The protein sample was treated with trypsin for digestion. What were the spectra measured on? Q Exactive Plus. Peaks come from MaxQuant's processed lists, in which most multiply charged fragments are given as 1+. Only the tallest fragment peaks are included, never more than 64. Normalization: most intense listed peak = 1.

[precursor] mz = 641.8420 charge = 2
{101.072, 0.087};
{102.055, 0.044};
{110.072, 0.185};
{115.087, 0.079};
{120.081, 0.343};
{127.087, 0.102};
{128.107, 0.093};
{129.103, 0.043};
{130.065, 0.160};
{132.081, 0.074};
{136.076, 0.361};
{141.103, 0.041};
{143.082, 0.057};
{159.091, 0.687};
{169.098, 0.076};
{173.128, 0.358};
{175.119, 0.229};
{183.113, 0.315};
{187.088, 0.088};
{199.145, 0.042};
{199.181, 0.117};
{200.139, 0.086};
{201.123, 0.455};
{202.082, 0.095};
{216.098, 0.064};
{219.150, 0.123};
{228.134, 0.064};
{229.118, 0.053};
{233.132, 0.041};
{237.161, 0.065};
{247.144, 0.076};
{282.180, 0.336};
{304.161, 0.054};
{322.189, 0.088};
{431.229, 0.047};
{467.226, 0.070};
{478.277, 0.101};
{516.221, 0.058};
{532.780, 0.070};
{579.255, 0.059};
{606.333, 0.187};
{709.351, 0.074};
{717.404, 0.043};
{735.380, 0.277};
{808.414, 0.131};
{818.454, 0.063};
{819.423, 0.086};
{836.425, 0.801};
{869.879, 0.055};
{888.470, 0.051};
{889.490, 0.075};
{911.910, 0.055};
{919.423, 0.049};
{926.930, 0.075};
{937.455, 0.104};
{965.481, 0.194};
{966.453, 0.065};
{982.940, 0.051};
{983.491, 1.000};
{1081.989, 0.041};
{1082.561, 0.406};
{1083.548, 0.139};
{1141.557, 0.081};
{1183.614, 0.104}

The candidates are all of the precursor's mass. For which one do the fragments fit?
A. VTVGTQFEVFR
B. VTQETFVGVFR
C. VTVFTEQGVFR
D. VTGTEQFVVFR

C (VTVFTEQGVFR).

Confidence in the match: near certain, 99%
Fragment annotation: 101.072 -> Imm-Q, 102.055 -> Imm-E, 120.081 -> Imm-F, 173.128 -> a2, 175.119 -> y1, 183.113 -> b2-H2O, 201.123 -> b2, 219.150 -> int VF-CO, 247.144 -> int VF, 282.180 -> b3-H2O, 322.189 -> y2, 478.277 -> y4, 532.780 -> y9-H2O 2+, 606.333 -> y5, 735.380 -> y6, 836.425 -> y7, 965.481 -> y8-H2O, 966.453 -> y8-NH3, 983.491 -> y8, 1082.561 -> y9, 1183.614 -> y10